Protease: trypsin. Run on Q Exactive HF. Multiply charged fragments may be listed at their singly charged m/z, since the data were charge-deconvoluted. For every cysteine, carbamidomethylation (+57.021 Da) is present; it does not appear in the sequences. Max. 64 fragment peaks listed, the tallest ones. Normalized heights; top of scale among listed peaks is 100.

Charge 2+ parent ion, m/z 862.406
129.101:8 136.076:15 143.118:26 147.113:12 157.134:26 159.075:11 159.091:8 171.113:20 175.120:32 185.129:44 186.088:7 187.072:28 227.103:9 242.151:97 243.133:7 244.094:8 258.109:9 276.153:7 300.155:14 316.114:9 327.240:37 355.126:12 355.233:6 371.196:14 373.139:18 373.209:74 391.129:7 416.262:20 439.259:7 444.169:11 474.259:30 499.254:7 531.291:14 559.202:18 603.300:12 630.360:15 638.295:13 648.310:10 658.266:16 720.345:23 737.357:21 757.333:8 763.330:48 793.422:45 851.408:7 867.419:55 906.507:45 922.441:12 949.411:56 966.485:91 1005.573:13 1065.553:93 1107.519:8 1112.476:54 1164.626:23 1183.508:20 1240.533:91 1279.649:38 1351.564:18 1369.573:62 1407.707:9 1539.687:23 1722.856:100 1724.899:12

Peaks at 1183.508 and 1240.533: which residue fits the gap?
Peak-to-peak difference 57.025; matches glycine (G), residue mass 57.021.

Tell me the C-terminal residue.
Lysine, written K.

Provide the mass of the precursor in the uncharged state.
1722.797 Da, obtained as 2 × (m/z − 1.00728).

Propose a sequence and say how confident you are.
LAGLEGAYWCETPEK (confidence 99%)

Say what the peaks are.
147.113 is y1, 276.153 is y2, 373.209 is y3, 474.259 is y4, 603.300 is y5, 763.330 is y6, 949.411 is y7, 1112.476 is y8, 1183.508 is y9, 1240.533 is y10, 1369.573 is y11, 1539.687 is y13, 185.129 is b2, 242.151 is b3, 355.233 is b4, 129.101 is y1-18, 1351.564 is y11-18, 157.134 is a2, 327.240 is a4, 143.118 is int. GL-28, 159.075 is int. EG-28, 171.113 is int. GL, 187.072 is int. EG, 227.103 is int. PE, 243.133 is int. LE, 258.109 is int. EGA, 300.155 is int. GLE, 371.196 is int. AGLE, 391.129 is int. CET, 136.076 is imm(Y), 159.091 is imm(W)

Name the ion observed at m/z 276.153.
For m/z 276.153, the assignment is y2: the last 2 residues (EK), charge 1+.